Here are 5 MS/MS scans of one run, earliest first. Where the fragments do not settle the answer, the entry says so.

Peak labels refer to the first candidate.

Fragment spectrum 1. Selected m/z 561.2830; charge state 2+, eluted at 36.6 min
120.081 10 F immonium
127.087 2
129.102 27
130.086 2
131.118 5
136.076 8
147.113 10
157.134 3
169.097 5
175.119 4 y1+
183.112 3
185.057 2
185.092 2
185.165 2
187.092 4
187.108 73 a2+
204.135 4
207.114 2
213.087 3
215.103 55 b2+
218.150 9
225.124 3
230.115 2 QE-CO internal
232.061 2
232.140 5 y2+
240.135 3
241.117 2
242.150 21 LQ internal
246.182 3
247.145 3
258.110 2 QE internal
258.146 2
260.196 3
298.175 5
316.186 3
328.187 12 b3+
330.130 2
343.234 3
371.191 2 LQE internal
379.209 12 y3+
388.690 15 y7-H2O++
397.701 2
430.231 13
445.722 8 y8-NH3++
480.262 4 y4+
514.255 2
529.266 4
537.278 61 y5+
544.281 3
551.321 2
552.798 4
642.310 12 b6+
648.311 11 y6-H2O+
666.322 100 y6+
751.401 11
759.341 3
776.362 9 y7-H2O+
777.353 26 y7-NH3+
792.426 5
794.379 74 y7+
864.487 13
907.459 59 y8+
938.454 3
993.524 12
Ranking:
* DVLQEGTFGR | very strong
Mods: none
Precursor mass error: +0.1 ppm
Backbone bonds with an ion: 8 of 9
Residues the ladder does not order: D1-V2

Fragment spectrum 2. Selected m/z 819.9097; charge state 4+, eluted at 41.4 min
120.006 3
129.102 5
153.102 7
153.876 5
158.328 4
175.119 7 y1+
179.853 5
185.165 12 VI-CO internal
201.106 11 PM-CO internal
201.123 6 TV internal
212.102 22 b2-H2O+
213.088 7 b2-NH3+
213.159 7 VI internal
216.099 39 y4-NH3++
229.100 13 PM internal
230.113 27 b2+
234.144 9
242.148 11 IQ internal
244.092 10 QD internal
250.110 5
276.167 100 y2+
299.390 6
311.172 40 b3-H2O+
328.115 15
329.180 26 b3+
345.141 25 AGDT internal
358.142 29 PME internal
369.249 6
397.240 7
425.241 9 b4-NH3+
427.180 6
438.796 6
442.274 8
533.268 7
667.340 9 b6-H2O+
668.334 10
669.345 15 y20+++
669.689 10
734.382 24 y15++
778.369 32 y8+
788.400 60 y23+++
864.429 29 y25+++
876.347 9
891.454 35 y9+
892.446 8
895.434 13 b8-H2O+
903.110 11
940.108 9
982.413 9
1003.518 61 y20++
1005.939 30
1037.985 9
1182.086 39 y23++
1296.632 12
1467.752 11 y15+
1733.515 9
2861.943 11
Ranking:
* QTVIQDPMPMEPQGQKPLASAHLTSAAGDTR via the M+1 peak | strong
Mods: none
Backbone bonds with an ion: 10 of 30
Residues the ladder does not order: Q1-T2, I4-D6, P7-M8, P9-E11, P12-K16, P17-H22, T24-D29

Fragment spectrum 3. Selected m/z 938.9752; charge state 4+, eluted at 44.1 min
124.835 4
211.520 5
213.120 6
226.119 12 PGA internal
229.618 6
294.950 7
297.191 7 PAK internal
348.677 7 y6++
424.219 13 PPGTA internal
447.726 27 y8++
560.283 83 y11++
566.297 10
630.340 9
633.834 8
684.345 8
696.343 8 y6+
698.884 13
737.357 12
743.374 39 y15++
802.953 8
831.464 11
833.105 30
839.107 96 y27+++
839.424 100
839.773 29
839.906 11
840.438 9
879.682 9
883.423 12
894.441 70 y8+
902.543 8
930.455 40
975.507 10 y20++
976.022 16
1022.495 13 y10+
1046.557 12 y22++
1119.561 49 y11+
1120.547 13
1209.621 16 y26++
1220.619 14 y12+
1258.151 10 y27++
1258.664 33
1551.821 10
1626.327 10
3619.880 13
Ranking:
* LSQ(+0.98)PFESYITAPPGTAAAPAKPAPPATPGAPTSPAEHR | weak
* LSQPFESYITAPPGTAAAPAKPAPPATPGAPTSPAEHR via the M+1 peak | weak
The 1 Da shift has two readings: isotope or deamidation.

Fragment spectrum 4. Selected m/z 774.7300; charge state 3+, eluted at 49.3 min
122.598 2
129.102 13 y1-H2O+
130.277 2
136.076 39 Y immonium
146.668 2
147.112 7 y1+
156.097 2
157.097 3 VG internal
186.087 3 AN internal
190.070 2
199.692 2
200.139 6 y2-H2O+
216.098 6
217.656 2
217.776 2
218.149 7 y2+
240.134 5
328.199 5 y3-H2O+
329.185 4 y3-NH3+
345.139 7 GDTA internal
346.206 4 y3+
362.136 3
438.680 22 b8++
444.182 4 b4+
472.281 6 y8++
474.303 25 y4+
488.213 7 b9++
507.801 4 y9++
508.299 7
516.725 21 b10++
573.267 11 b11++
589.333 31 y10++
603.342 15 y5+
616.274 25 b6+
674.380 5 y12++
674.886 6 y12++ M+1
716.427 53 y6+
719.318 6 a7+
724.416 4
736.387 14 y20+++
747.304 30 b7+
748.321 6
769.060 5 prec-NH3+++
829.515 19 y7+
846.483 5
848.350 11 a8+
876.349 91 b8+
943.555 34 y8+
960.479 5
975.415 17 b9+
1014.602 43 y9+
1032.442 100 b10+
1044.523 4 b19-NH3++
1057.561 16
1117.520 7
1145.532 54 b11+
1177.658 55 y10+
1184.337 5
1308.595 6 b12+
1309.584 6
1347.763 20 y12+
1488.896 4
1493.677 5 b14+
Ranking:
* DRGDTAMEVGIYANILEKQAK | very strong
Mods: none
Precursor mass error: -0.2 ppm
Backbone bonds with an ion: 17 of 20
Residues the ladder does not order: R2-D4, T5-A6

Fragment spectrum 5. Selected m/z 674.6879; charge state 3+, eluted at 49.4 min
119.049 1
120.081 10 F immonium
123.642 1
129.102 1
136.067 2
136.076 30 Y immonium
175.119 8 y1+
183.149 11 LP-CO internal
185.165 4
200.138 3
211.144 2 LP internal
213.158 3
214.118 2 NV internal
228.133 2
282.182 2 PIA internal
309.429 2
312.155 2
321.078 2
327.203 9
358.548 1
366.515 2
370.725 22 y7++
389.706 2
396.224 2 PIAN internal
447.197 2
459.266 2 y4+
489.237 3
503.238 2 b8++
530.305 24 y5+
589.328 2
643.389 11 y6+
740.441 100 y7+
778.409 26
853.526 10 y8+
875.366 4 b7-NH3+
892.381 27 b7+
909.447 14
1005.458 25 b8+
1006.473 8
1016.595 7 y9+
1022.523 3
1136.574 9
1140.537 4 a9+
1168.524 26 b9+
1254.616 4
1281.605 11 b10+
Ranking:
* ESFREQDIYLPIANVAR via the M+1 peak | strong
Mods: none
Backbone bonds with an ion: 8 of 16
Residues the ladder does not order: E1-D7, N14-A16

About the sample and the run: Organism(s): Homo sapiens. Proteins were proteolysed with trypsin. Fragmentation = HCD.